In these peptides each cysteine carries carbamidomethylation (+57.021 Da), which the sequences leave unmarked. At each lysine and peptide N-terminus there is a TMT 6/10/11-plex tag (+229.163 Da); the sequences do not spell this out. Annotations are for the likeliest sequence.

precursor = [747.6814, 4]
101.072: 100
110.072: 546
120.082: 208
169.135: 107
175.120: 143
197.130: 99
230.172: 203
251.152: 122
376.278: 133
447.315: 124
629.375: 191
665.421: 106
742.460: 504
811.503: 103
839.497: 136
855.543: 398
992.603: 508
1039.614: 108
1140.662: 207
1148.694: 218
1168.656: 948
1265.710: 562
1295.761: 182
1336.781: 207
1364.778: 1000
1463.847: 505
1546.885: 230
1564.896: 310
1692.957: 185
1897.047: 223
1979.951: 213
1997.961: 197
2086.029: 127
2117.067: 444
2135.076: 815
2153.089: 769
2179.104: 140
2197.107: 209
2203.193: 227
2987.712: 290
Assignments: 101.072 (Imm-Q), 110.072 (Imm-H), 120.082 (Imm-F), 169.135 (PV-28 internal), 175.120 (y1), 197.130 (PV internal), 230.172 (cleaved tag), 251.152 (HL internal), 629.375 (y5), 742.460 (y6), 811.503 (a5), 839.497 (b5), 855.543 (y7), 992.603 (y8), 1039.614 (b7), 1140.662 (a8), 1148.694 (y10), 1168.656 (b8), 1265.710 (b9), 1295.761 (y11), 1336.781 (a10), 1364.778 (b10), 1463.847 (b11), 1546.885 (b12-18), 1564.896 (b12), 1692.957 (b13), 1897.047 (b15), 2987.712 (prec)
Sequence: LRPNEISEPVVTQFGVHLIQVLNR, 0.99
PTMs: only the fixed ones; Chemical formula: C132[13C]4H224N37[15N]O37; Monoisotopic mass: 2986.6919 Da; Precursor error: +1.5 ppm; Order not shown by the fragments: L1-E5, I6-S7, Q20-N23

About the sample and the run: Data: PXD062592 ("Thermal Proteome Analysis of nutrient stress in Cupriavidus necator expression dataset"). The origin of the sample is Cupriavidus necator H16. The sample: strain: H16; material: cells. The protease used was trypsin. The instrument in this experiment was Q Exactive. Multiply charged fragments may be listed at their singly charged m/z, since the data were charge-deconvoluted.